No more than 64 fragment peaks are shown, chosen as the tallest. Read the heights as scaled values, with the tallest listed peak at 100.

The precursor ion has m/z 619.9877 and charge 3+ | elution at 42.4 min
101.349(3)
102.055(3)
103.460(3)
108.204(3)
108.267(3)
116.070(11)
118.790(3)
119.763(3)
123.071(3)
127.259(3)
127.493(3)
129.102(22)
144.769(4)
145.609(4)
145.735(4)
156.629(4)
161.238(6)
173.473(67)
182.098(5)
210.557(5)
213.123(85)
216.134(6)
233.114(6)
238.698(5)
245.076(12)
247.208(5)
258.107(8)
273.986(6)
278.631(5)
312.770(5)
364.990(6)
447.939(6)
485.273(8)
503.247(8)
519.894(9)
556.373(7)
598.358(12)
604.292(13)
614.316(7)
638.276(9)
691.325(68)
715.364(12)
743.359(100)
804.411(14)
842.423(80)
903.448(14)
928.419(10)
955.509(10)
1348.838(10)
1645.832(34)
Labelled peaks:
102.055: Imm-E
116.070: y_1
213.123: y_2
216.134: internal SK
245.076: b_2
258.107: internal QE
485.273: internal KQEV
614.316: b_5
715.364: y_7
743.359: b_6
842.423: b_7
903.448: y_9
955.509: b_8
1645.832: b_15
Peptide call: DELKQEVISTSSKAEPP
Posterior probability: 99%
Mods: none
Molecular formula: C79H132N20O31
Theoretical neutral mass: 1856.9367 Da
Error: +2.4 ppm
Protein match: Small ribosomal subunit protein RACK1 (RACK1, P63244)
Residues: 268-284
Precursor neutral mass: 1856.941 Da

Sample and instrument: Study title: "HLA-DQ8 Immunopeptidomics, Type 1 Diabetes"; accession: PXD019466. Organism of origin: Homo sapiens. Sample preparation did not include digestion with a protease. Tandem mass spectra were obtained on Orbitrap Fusion.